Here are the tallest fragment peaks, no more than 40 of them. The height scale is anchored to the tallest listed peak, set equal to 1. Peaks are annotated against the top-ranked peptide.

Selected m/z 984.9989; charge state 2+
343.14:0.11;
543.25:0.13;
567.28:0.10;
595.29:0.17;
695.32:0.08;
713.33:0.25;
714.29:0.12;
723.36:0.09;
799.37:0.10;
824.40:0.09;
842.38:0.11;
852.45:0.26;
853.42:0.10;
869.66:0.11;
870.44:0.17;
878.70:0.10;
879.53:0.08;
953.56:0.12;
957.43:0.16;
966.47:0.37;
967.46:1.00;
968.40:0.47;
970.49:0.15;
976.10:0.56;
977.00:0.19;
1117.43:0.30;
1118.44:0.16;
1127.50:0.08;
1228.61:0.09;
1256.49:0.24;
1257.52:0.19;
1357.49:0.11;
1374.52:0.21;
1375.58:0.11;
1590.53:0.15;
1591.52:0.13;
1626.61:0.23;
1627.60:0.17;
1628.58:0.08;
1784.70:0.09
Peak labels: y3+ 343.14, a5+ or y5-H2O+ 567.28, b5+ 595.29, a6+ or y6-H2O+ 695.32, y6+ 713.33, y6+ iso1 714.29, b6+ 723.36, a7+ or y7-H2O+ 824.40, y7+ 842.38, b7+ 852.45, b7+ iso1 853.42, y14++ 878.70, y8+ 970.49, p-H2O++ 976.10, y9+ 1117.43, y9+ iso1 1118.44, b9+ 1127.50, a10+ or y10-H2O+ 1228.61, b10+ 1256.49, b10+ iso1 1257.52, y11-NH3+ 1357.49, y11+ 1374.52, y11+ iso1 1375.58, y13+ 1590.53, y13+ iso1 1591.52, b13+ 1626.61, b13+ iso1 1627.60, b15+ 1784.70
Plausible peptides:
#1 IVR(+10.01)SEQEFQEQLESAR(+10.01): very high
Modified residues: a heavy SILAC label on R3 and a heavy SILAC label on R16
Calculated mass: 1967.9816 Da
Backbone bonds with an ion: 10 of 15
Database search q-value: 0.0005
Taxon: Homo sapiens

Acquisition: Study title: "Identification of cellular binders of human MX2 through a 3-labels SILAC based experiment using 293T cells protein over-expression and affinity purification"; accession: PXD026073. The sample comes from Homo sapiens. Recorded for this sample: strain: 293T; material: cell lysate; extract: streptavidin affinity purification. Digestion protease: trypsin. What were the spectra measured on? LTQ Orbitrap Velos. Fragment masses are of low resolution, good to about 0.5 m/z.